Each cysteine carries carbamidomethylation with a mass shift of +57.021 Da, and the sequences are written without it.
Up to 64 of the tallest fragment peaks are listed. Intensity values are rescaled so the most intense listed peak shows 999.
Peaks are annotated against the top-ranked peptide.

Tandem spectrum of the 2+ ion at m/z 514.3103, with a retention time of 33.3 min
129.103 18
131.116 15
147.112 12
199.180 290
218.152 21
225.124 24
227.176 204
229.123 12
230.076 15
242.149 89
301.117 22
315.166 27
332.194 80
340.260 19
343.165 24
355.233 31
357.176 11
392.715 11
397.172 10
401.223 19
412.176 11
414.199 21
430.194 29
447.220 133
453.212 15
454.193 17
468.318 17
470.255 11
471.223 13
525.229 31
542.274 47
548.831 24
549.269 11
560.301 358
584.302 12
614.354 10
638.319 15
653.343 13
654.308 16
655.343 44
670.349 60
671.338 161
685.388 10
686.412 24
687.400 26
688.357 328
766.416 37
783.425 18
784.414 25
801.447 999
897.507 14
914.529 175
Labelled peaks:
147.112 y1
218.152 y2
332.194 y3
447.220 y4
560.301 y5
688.357 y6
801.447 y7
401.223 y7 2+
914.529 y8
227.176 b2
340.260 b3
468.318 b4
129.103 y1-H2O
315.166 y3-NH3
430.194 y4-NH3
670.349 y6-H2O
671.338 y6-NH3
783.425 y7-H2O
784.414 y7-NH3
392.715 y7-NH3 2+
897.507 y8-NH3
199.180 a2
230.076 int DN
242.149 int LQ
301.117 int DNA
355.233 int ILQ
357.176 int QID
414.199 int IDNA
471.223 int QIDN
Rank 1: IILQIDNAK (moderate, 75%); else ILLQIDNAK (very weak, 25%)
Mass alone cannot separate the I and L versions.
Observed mass: 1026.606 Da

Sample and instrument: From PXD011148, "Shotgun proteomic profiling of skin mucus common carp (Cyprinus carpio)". Taxonomy: Cyprinus carpio. Sample details: material: skin mucus; treatment: non-exposed control; group: non-exposed control. enzyme=trypsin. MS instrument: TripleTOF 5600.